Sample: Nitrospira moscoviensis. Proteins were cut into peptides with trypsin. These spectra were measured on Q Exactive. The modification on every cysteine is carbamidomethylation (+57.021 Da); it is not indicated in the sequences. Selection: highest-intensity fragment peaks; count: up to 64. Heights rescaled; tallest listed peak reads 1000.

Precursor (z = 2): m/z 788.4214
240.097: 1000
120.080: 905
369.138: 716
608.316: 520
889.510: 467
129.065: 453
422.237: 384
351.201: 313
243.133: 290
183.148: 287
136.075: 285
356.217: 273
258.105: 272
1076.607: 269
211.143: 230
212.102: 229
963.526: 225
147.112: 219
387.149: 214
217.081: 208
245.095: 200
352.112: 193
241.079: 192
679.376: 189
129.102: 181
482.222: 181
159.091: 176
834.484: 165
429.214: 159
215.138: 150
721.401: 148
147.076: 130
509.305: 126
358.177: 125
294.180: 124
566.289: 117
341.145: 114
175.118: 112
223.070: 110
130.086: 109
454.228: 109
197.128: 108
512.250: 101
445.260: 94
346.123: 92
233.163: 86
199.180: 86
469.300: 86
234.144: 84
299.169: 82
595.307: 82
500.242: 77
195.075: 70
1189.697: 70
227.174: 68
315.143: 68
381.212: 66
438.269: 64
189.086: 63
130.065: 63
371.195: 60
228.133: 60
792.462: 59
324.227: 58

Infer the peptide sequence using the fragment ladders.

A neutral mass of 1574.828 Da follows from the precursor at m/z 788.4214 with charge 2+.

y fragments, read from the C-terminus, starting with one water and one proton (19.018):
y1 147.112: +128.094 = K
y2 294.180: +147.068 = F
y3 351.201: +57.021 = G
y4 422.237: +71.036 = A
y5 608.316: +186.079 = W
y6 721.401: +113.085 = L/I
y7 834.484: +113.083 = L/I
y8 963.526: +129.042 = E
y9 1076.607: +113.081 = L/I
y10 1189.697: +113.090 = L/I
Beyond the last y ion, up to the whole peptide (MH+): 386.14 = residues left unassigned

Stepping through the b ions from the N-terminus, beginning from a proton (1.007):
b2 258.105: +257.098 = possibly A + W, or C(+57.02) + P, or E + Q (order not shown)
b3 387.149: +129.044 = E

From these steps alone: [257.098 Da]ELLELLWAGFK. L stands for leucine or isoleucine, which have the same mass.

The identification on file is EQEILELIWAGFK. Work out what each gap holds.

257.098 Da is EQ, whose residues add up to 257.101.
The peptide's calculated mass is 1574.834 Da.

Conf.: confident
What each peak is:
| m/z | ion |
|---|---|
| 147.112 | y1 |
| 294.180 | y2 |
| 351.201 | y3 |
| 422.237 | y4 |
| 608.316 | y5 |
| 721.401 | y6 |
| 834.484 | y7 |
| 963.526 | y8 |
| 1076.607 | y9 |
| 1189.697 | y10 |
| 258.105 | b2 |
| 387.149 | b3 |
| 129.102 | y1-H2O |
| 130.086 | y1-NH3 |
| 240.097 | b2-H2O |
| 241.079 | b2-NH3 |
| 369.138 | b3-H2O |
| 482.222 | b4-H2O |
| 595.307 | b5-H2O |
| 129.065 | internal AG |
| 199.180 | internal IL-CO |
| 215.138 | internal EI-CO |
| 227.174 | internal IL |
| 243.133 | internal EI |
| 315.143 | internal WAG |
| 356.217 | internal EIL |
| 469.300 | internal ILEL |
| 120.080 | immonium F |
| 159.091 | immonium W |